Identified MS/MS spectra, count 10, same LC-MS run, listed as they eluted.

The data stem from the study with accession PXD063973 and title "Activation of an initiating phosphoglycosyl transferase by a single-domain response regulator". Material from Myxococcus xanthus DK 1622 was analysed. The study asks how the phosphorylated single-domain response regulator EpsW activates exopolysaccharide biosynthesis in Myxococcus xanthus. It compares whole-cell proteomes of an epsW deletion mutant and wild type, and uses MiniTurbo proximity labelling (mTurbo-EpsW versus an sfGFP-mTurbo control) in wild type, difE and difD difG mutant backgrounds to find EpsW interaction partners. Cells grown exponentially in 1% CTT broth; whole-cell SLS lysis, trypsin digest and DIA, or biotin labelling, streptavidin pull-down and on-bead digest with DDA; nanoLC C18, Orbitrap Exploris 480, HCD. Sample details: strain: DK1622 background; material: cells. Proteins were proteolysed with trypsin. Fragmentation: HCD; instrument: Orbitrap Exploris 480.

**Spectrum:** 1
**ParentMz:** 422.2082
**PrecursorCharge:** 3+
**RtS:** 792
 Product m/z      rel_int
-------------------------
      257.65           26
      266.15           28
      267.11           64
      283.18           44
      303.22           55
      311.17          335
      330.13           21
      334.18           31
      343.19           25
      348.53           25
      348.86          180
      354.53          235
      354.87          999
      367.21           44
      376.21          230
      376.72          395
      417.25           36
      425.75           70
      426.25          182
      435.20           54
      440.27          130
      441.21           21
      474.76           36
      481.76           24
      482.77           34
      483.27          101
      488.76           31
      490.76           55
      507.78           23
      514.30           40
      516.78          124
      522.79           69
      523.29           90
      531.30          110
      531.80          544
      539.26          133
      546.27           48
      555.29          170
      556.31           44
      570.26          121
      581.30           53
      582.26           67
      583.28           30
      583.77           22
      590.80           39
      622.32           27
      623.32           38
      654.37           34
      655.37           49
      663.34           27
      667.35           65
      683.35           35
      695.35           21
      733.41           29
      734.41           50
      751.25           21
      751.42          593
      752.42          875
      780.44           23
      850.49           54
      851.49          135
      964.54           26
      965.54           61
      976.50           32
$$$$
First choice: HEPAFIEEHR
Posterior probability: 90%
Elemental formula: C56H81N17O17; Protein match: Polyketide synthase (MXAN_4297, Q1D4F1); Measured neutral mass: 1263.603 Da; Order not shown by the fragments: H1-E2, P3-A4, E8-R10
Ions assigned: 441.21 y3 | 570.26 y4 | 683.35 y5 | 267.11 b2 | 435.20 b4 | 582.26 b5 | 695.35 b6

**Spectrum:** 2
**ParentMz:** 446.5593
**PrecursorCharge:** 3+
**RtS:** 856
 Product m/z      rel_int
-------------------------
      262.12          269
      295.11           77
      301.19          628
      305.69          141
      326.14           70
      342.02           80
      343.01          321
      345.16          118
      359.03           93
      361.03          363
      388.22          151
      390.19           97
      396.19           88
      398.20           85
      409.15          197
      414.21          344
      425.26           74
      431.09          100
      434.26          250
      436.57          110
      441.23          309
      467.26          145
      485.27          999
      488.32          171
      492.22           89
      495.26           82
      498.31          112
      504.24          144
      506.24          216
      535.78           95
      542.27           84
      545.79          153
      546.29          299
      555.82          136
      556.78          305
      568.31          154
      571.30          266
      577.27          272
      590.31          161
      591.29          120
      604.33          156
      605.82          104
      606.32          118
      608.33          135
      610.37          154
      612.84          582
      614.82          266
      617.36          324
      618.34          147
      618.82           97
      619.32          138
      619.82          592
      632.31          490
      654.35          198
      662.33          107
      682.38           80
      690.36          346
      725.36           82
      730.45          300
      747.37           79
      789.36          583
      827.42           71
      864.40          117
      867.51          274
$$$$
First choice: AIAAFGQEC[Carbamidomethyl]SRK
Posterior probability: 90%
Elemental formula: C56H92N18O18S; Protein match: Cyclic nucleotide-binding domain protein (MXAN_6248, Q1CYZ6); Measured neutral mass: 1336.656 Da; Order not shown by the fragments: A1-I2, G6-K12
Ions assigned: 864.40 y7 | 506.24 y8^2+ | 577.27 y10^2+ | 789.36 y6-H2O
Likely interfering peptide: NFM[Oxidation]PSPGK (2+), giving 262.12 b2 | 301.19 y3 | 388.22 y4 | 409.15 b3 | 485.27 y5 | 632.31 y6

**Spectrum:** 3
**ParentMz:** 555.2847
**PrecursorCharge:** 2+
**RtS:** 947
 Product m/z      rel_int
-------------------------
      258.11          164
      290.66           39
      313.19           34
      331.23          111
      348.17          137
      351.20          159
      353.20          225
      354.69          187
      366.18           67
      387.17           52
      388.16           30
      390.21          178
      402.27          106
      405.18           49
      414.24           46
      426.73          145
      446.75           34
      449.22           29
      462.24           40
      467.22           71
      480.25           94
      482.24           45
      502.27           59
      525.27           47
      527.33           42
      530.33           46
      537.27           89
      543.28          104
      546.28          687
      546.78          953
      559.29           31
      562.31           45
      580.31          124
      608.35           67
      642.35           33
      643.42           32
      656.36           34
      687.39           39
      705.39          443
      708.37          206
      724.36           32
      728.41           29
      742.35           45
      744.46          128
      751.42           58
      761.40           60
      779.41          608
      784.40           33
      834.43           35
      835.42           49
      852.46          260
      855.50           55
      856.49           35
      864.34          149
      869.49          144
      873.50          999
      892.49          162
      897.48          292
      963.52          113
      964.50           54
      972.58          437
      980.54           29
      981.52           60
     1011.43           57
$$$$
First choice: QEFPKEFGK
Posterior probability: 99%
Elemental formula: C52H76N12O15; Protein match: Isocitrate dehydrogenase [NADP] (icd, Q1D6J3); Measured neutral mass: 1108.555 Da; Order not shown by the fragments: F7-K9
Ions assigned: 351.20 y3 | 480.25 y4 | 608.35 y5 | 705.39 y6 | 353.20 y6^2+ | 852.46 y7 | 426.73 y7^2+ | 981.52 y8 | 258.11 b2 | 405.18 b3 | 462.24 y4-H2O | 687.39 y6-H2O | 482.24 y8-H2O^2+ | 387.17 b3-H2O | 388.16 b3-NH3 | 742.35 b6-NH3 | 546.28 p-H2O^2+ | 546.78 p-NH3^2+ | 559.29 int(PKEFG)
Likely interfering peptide: HVETLQAIAK (2+), giving 331.23 y3 | 366.18 b3 | 402.27 y4 | 530.33 y5 | 580.31 b5 | 708.37 b6 | 744.46 y7 | 779.41 b7 | 873.50 y8 | 892.49 b8 | 963.52 b9 | 972.58 y9

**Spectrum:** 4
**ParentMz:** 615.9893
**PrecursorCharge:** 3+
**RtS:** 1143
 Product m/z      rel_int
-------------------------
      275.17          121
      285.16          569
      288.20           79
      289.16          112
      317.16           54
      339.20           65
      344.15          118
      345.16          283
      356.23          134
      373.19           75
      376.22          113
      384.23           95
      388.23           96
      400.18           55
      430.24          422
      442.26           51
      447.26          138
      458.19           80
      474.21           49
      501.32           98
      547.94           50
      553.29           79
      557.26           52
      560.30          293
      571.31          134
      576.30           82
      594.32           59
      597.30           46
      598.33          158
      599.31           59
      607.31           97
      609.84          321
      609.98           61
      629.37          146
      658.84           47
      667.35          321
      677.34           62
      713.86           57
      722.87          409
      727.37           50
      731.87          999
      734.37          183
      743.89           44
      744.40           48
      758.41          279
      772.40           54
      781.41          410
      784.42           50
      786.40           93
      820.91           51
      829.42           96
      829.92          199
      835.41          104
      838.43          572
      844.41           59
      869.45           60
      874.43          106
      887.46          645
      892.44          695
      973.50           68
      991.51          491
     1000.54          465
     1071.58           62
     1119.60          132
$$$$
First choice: GLNVEDVKVGTGTEATAGK
Posterior probability: 99%
Elemental formula: C77H132N22O30; Protein match: Peptidyl-prolyl cis-trans isomerase (MXAN_6849, Q1CXA7); Measured neutral mass: 1844.946 Da; Order not shown by the fragments: G1-L2, A17-K19
Ions assigned: 275.17 y3 | 376.22 y4 | 447.26 y5 | 576.30 y6 | 677.34 y7 | 734.37 y8 | 835.41 y9 | 892.44 y10 | 991.51 y11 | 1119.60 y12 | 560.30 y12^2+ | 609.84 y13^2+ | 667.35 y14^2+ | 731.87 y15^2+ | 781.41 y16^2+ | 838.43 y17^2+ | 285.16 b3 | 384.23 b4 | 727.37 b7 | 786.40 b16^2+ | 874.43 y10-H2O | 973.50 y11-H2O | 658.84 y14-NH3^2+ | 722.87 y15-H2O^2+ | 772.40 y16-H2O^2+ | 829.42 y17-H2O^2+ | 829.92 y17-NH3^2+ | 356.23 a4 | 609.98 p-H2O^3+ | 344.15 int(VED) | 458.19 int(NVED)

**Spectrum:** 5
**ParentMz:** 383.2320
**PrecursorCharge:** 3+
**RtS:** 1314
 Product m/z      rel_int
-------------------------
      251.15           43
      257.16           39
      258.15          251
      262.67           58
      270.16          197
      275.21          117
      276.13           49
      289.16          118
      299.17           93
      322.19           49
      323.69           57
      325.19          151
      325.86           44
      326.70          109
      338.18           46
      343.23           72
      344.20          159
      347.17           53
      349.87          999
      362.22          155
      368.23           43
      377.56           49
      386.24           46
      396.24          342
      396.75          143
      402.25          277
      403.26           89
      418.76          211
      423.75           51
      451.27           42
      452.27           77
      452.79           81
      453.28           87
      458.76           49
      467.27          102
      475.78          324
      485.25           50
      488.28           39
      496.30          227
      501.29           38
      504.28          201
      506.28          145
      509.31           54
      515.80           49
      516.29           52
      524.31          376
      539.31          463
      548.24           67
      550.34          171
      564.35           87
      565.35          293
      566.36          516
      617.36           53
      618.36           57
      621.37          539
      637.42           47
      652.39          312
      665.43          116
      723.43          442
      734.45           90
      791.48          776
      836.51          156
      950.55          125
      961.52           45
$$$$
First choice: GVSLGIAFQKK
Posterior probability: 99%
Elemental formula: C53H90N14O14; Protein match: TIGR00266 family protein (MXAN_0412, Q1DF90); Measured neutral mass: 1146.674 Da; Order not shown by the fragments: G1-V2
Ions assigned: 275.21 y2 | 403.26 y3 | 550.34 y4 | 621.37 y5 | 734.45 y6 | 791.48 y7 | 396.24 y7^2+ | 452.79 y8^2+ | 496.30 y9^2+ | 501.29 b10^2+ | 386.24 y3-NH3 | 509.31 b6-H2O | 377.56 p-NH3^3+ | 258.15 int(SLG) | 347.17 int(AFQ)
Likely interfering peptide: VPNLAIHLNR (3+), giving 289.16 y2 | 402.25 y3 | 539.31 y4 | 652.39 y5 | 723.43 y6 | 836.51 y7 | 950.55 y8

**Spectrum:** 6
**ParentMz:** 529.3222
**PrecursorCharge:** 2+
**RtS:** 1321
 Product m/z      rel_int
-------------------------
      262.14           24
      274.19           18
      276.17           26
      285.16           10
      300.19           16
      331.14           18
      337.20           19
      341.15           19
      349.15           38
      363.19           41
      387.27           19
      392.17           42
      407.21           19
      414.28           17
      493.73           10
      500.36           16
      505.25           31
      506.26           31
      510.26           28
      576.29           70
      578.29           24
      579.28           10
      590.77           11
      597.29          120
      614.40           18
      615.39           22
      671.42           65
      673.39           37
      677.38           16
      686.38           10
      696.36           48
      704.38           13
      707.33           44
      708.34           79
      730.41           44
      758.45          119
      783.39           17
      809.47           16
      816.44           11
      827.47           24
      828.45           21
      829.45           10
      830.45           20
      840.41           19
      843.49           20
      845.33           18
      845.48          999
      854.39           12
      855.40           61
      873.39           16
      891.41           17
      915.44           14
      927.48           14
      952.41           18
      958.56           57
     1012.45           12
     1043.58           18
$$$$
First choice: VISSGNLLVR
Posterior probability: 99%
Elemental formula: C46H84N14O14; Protein match: inorganic diphosphatase (ppa, Q1D0V7); Measured neutral mass: 1056.630 Da; Order not shown by the fragments: V9-R10
Ions assigned: 274.19 y2 | 387.27 y3 | 500.36 y4 | 614.40 y5 | 671.42 y6 | 758.45 y7 | 845.48 y8 | 958.56 y9 | 300.19 b3 | 827.47 y8-H2O | 828.45 y8-NH3 | 285.16 int(GNL)
Likely interfering peptide: FKMPAGDGSVSFTDK (3+), giving 262.14 y2 | 276.17 b2 | 363.19 y3 | 407.21 b3 | 510.26 y4 | 597.29 y5 | 696.36 y6 | 783.39 y7 | 840.41 y8 | 891.41 b9

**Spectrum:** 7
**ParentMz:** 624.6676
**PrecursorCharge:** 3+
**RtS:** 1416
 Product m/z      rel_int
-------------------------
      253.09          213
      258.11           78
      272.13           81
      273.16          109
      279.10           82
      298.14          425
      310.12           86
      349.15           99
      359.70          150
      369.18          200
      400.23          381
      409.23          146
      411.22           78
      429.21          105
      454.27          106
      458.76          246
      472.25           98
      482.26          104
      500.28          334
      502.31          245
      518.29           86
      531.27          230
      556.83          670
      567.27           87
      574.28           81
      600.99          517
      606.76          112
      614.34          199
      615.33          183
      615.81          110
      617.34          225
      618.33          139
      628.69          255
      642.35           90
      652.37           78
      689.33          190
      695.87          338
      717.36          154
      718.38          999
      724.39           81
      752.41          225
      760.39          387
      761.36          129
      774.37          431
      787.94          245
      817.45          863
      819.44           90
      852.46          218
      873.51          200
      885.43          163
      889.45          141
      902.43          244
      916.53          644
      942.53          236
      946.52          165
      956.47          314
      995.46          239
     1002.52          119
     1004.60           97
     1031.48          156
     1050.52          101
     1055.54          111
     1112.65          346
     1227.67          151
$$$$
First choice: APEALYDPVVVTDAQKR
Posterior probability: 99%
Elemental formula: C83H134N22O27; Protein match: EAL domain protein (MXAN_2530, Q1D9C4); Measured neutral mass: 1870.981 Da; Order not shown by the fragments: P8-V9, A14-R17
Ions assigned: 502.31 y4 | 617.34 y5 | 718.38 y6 | 359.70 y6^2+ | 817.45 y7 | 409.23 y7^2+ | 916.53 y8 | 458.76 y8^2+ | 1112.65 y10 | 556.83 y10^2+ | 1227.67 y11 | 614.34 y11^2+ | 695.87 y12^2+ | 752.41 y13^2+ | 787.94 y14^2+ | 852.46 y15^2+ | 600.99 y16^3+ | 298.14 b3 | 369.18 b4 | 482.26 b5 | 956.47 b9 | 1055.54 b10 | 400.23 y7-H2O^2+ | 454.27 a5 | 279.10 int(YD) | 411.22 int(PEAL) | 574.28 int(PEALY)

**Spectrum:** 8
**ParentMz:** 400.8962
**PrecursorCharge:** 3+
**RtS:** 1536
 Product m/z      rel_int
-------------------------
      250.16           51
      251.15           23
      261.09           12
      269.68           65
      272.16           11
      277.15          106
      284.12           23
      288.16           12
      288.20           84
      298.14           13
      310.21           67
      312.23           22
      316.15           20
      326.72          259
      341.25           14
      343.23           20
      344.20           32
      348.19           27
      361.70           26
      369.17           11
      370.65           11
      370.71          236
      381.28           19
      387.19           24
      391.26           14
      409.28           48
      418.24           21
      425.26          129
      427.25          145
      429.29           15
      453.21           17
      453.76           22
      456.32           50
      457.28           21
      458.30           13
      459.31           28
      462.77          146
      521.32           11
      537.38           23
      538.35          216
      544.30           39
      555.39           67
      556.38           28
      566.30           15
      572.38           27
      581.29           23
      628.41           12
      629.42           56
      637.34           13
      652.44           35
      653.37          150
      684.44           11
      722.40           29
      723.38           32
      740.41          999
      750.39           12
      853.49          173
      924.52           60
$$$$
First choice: LYAISDLHLR
Posterior probability: 99%
Elemental formula: C55H89N15O15; Protein match: Ser/Thr protein phosphatase family protein (MXAN_6105, Q1CZD3); Measured neutral mass: 1199.667 Da; Order not shown by the fragments: L9-R10
Ions assigned: 288.20 y2 | 425.26 y3 | 538.35 y4 | 269.68 y4^2+ | 653.37 y5 | 740.41 y6 | 370.71 y6^2+ | 853.49 y7 | 427.25 y7^2+ | 924.52 y8 | 462.77 y8^2+ | 544.30 y9^2+ | 277.15 b2 | 348.19 b3 | 521.32 y4-NH3 | 722.40 y6-H2O | 723.38 y6-NH3 | 361.70 y6-H2O^2+ | 418.24 y7-H2O^2+ | 453.76 y8-H2O^2+ | 251.15 int(LH) | 272.16 int(AIS) | 298.14 int(ISD-H2O) | 316.15 int(ISD) | 387.19 int(AISD) | 453.21 int(SDLH)

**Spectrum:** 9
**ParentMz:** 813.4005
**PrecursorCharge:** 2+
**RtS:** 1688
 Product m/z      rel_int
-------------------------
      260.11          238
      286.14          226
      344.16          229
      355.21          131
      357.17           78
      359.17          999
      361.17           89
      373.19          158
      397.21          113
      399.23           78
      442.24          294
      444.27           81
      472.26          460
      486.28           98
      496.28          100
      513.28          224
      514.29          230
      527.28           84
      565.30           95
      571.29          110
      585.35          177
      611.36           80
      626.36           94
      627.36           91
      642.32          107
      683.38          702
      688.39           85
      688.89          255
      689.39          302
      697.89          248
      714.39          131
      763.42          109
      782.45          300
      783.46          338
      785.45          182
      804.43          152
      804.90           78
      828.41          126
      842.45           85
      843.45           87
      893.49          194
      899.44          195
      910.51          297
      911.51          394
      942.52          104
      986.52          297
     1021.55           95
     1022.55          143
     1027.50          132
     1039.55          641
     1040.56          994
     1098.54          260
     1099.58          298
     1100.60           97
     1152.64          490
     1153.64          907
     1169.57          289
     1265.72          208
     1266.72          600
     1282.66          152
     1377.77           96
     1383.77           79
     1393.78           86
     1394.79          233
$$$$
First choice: SQQLAAQAWAGGYFK
Posterior probability: 90%
Elemental formula: C75H108N20O21; Protein match: Acetyl-CoA acetyltransferase family protein (MXAN_6988, Q1CWX1); Measured neutral mass: 1624.786 Da; Order not shown by the fragments: S1-Q3, L4-A5, Y13-K15
Ions assigned: 571.29 y5 | 642.32 y6 | 828.41 y7 | 899.44 y8 | 1027.50 y9 | 1098.54 y10 | 1282.66 y12 | 344.16 b3 | 1169.57 b12
Likely interfering peptide: VMQLLEQVGLASHAK (2+), giving 359.17 b3 | 442.24 y4 | 472.26 b4 | 513.28 y5 | 585.35 b5 | 626.36 y6 | 683.38 y7 | 782.45 y8 | 842.45 b7 | 910.51 y9 | 1039.55 y10 | 1152.64 y11 | 1265.72 y12 | 1393.78 y13

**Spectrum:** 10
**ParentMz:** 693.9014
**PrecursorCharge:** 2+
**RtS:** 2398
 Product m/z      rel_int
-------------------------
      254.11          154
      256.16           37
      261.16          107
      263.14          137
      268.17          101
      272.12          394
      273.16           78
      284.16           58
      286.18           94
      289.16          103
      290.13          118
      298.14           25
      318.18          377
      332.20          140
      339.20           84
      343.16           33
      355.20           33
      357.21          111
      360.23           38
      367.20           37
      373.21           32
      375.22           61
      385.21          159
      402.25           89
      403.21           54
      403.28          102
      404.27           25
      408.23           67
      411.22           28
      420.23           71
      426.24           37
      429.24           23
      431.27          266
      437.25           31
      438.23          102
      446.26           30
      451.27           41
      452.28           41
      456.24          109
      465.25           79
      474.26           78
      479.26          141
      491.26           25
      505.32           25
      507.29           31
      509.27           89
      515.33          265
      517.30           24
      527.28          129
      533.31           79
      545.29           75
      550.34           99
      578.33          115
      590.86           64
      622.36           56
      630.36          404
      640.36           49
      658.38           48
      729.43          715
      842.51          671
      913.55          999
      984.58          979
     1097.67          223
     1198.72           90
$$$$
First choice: TSTLAALVDLINR
Posterior probability: 99%
Elemental formula: C60H107N17O20; Protein match: Twitching motility protein (MXAN_6705, Q1CXQ1); Measured neutral mass: 1385.788 Da; Order not shown by the fragments: T1-S2, N12-R13
Ions assigned: 289.16 y2 | 402.25 y3 | 515.33 y4 | 630.36 y5 | 729.43 y6 | 842.51 y7 | 913.55 y8 | 984.58 y9 | 1097.67 y10 | 1198.72 y11 | 290.13 b3 | 474.26 b5 | 545.29 b6 | 658.38 b7 | 590.86 y11-H2O^2+ | 272.12 b3-H2O | 385.21 b4-H2O | 456.24 b5-H2O | 527.28 b6-H2O | 640.36 b7-H2O | 446.26 a5 | 517.30 a6 | 256.16 int(LAA) | 268.17 int(TLA-H2O) | 286.18 int(TLA) | 357.21 int(TLAA) | 373.21 int(STLA)